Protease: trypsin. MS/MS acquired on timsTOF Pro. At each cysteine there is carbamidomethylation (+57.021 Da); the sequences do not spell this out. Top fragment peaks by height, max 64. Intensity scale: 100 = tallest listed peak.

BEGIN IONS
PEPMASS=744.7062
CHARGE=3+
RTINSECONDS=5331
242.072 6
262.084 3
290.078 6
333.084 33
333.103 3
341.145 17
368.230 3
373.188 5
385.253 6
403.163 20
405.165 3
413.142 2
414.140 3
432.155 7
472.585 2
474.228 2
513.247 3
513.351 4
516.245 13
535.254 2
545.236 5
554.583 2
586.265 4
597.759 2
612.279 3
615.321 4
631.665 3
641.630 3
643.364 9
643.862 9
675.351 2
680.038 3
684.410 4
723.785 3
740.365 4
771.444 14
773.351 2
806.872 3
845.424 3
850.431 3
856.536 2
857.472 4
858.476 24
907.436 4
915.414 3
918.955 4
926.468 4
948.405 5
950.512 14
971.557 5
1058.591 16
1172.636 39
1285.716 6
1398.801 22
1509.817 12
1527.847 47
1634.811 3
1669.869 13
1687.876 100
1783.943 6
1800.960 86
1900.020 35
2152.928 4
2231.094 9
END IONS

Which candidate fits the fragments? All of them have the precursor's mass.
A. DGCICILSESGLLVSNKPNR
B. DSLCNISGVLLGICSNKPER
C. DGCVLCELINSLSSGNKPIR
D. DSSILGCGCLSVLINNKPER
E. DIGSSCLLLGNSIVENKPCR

The answer is C.

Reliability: 99%
Fragment ions:
1687.876 y15
1800.960 y16
1527.847 y14
1172.636 y11
1900.020 y17
333.084 b3
858.476 y8
1398.801 y13
403.163 int LCE
1058.591 y10
771.444 y7
950.512 y17(2+)
516.245 int LCEL
1669.869 y15-H2O
1509.817 y14-H2O
643.862 y12(2+) iso1
643.364 y12(2+)
432.155 b4
385.253 y3
1783.943 y16-NH3
1285.716 y12
290.078 int CE
971.557 y9
373.188 int CVL
545.236 b5
513.351 y4
684.410 y6
414.140 b4-H2O
915.414 b17-H2O(2+)
262.084 int CE-CO
368.230 y3-NH3